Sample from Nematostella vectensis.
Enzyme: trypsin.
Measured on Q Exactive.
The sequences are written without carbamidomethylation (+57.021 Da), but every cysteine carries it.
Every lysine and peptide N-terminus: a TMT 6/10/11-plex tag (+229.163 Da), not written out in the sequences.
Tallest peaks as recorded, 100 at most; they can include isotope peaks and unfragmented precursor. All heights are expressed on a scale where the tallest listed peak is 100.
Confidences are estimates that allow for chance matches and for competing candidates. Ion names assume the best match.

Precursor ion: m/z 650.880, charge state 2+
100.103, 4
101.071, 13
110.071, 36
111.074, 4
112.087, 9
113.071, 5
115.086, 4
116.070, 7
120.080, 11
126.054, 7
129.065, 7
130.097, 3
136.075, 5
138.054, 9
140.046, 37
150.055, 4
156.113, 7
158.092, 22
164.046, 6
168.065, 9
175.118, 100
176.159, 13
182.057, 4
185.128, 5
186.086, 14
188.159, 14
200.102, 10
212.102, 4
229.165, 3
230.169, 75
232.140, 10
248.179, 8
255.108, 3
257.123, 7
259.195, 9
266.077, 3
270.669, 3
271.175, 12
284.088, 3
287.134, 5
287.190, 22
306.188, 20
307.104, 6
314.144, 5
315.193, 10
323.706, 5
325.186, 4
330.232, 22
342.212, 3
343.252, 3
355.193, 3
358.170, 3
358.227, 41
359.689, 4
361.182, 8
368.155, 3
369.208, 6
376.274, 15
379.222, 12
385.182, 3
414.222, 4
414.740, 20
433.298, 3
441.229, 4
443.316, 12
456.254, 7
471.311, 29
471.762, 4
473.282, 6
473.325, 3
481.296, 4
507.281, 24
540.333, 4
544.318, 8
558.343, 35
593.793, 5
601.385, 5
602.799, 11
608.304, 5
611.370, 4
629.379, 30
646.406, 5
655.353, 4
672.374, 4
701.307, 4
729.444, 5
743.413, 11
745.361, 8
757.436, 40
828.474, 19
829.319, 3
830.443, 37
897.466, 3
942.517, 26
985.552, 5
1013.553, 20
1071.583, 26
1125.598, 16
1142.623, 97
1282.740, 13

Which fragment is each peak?
imm(Q) at 101.071, imm(R-NH3) at 112.087, y1-NH3 at 158.092, y1 at 175.118, AI internal at 185.128, AN internal at 186.086, AQ internal at 200.102, whole tag at 230.169, ANA internal at 257.123, a1 at 259.195, y2-NH3 at 271.175, SAQ internal at 287.134, b1 at 287.190, QAN internal at 314.144, a2 at 330.232, y3-NH3 at 342.212, SAQA internal at 358.170, b2 at 358.227, AQAN internal at 385.182, a3 at 443.316, y4-NH3 at 456.254, b3 at 471.311, y4 at 473.282, b4-H2O at 540.333, y5 at 544.318, b4 at 558.343, a5 at 601.385, b5-H2O at 611.370, b5 at 629.379, y6-NH3 at 655.353, y6 at 672.374, a6 at 729.444, y7 at 743.413, b6 at 757.436, b7 at 828.474, y8 at 830.443, b8 at 942.517, a9 at 985.552, b9 at 1013.553

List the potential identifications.
GAISAQANALR
ID confidence: firm, 99%
Could also be: n/a